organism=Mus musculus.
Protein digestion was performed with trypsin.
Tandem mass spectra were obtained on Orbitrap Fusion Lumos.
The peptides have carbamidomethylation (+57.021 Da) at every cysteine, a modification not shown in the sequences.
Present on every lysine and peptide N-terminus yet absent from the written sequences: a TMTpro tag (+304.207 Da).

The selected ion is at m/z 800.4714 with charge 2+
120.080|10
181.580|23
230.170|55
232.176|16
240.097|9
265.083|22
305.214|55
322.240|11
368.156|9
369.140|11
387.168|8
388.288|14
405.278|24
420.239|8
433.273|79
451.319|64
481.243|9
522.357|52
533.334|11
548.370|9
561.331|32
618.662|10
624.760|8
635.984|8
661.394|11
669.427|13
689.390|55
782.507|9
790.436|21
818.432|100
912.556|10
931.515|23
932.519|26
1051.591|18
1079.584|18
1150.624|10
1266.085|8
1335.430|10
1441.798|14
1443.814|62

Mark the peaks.
imm F (120.080), cleaved tag (305.214), a1 (405.278), b1 (433.273), y1 (451.319), y2 (522.357), a2 (533.334), b2 (561.331), a3 (661.394), y3 (669.427), b3 (689.390), y4 (782.507), a4 (790.436), b4 (818.432), b5 (931.515), b5 isotope (932.519)

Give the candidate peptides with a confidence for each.
QQQELFAK, 0.99

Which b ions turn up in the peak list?
b1, b2, b3, b4 and b5.

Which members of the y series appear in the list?
y1, y2, y3 and y4.

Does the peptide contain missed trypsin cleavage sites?
None were missed.